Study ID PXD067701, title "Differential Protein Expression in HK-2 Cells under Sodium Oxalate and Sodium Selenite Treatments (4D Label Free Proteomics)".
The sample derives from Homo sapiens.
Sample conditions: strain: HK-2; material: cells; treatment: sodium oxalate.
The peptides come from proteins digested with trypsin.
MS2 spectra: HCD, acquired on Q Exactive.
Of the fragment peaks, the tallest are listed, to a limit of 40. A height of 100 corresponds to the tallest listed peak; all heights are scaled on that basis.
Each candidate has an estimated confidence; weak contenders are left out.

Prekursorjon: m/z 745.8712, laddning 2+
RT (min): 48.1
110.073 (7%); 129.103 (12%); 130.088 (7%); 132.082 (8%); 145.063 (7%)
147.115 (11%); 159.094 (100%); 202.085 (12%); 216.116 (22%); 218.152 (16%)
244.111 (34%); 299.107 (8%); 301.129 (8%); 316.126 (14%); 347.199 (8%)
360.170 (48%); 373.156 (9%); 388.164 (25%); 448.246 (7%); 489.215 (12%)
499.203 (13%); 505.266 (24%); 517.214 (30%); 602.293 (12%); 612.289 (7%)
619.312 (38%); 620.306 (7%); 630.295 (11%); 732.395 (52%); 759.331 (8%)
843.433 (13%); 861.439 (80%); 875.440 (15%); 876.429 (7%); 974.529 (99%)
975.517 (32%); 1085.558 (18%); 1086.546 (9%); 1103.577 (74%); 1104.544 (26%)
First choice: SGGWELELNGTEAK [99%]
Formula: C64H99N17O24
Theoretical neutral mass: 1489.7049 Da
Matched intensity: 86%
Cleavages seen: 12 of 13
Protein: Complement component 1 Q subcomponent-binding protein, mitochondrial (C1QBP, Q07021)
Position in protein: 106-119
Precursor neutral mass: 1489.728 Da
Peptide ends: one end was not made by the enzyme
Labelled peaks: y_1 147.115, y_2 218.152, y_3 347.199, y_4 448.246, y_5 505.266, y_6 619.312, y_7 732.395, y_8 861.439, y_9 974.529, y_10 1103.577, b_2 145.063, b_3 202.085, b_4 388.164, b_5 517.214, b_6 630.295, b_7 759.331, y_1-H2O 129.103, y_1-NH3 130.088, y_6-NH3 602.293, y_8-H2O 843.433, y_10-H2O 1085.558, y_10-NH3 1086.546, b_5-H2O 499.203, b_6-H2O 612.289, a_4 360.170, a_5 489.215, internal GW-CO 216.116, internal GW 244.111, internal GWE 373.156, immonium W 159.094